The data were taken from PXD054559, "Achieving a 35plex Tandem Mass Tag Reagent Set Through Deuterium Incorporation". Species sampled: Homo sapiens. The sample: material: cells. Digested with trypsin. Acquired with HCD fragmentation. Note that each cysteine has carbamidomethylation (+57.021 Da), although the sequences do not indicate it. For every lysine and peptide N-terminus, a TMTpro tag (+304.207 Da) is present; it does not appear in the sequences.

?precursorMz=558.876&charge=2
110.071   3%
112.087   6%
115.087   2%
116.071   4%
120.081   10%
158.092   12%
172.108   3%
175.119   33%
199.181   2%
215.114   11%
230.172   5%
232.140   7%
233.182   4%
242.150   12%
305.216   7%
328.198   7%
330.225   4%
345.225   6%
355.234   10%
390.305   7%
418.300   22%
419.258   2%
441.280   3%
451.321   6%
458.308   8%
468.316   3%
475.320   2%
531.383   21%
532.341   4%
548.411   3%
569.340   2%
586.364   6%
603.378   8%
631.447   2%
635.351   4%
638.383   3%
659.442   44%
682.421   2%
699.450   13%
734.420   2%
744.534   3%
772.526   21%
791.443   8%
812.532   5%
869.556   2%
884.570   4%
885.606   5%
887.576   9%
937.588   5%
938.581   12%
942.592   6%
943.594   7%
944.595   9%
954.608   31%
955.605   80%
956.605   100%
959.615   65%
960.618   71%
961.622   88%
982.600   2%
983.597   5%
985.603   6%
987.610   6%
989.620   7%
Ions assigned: b3 659.44 | y1 175.12 | b1 418.30 | b4 772.53 | b2 531.38 | y6 699.45 | y1-NH3 158.09 | y2-NH3 215.11 | internal LQL 355.23 | y4 458.31 | y3-NH3 328.20 | y2 232.14 | a1 390.31 | cleaved tag 305.22 | Imm-R-NH3 112.09 | y5 586.36 | y3 345.23 | b5 885.61 | y4-NH3 441.28 | a4 744.53 | internal LQLL 468.32 | a3 631.45 | y5-NH3 569.34 | y6-NH3 682.42
Peptide call: LLQLLGR
Conf.: 65%
Alternatives: LIQLLGR 35%
I/L variants: identical fragment masses.
Measured neutral mass: 1115.737 Da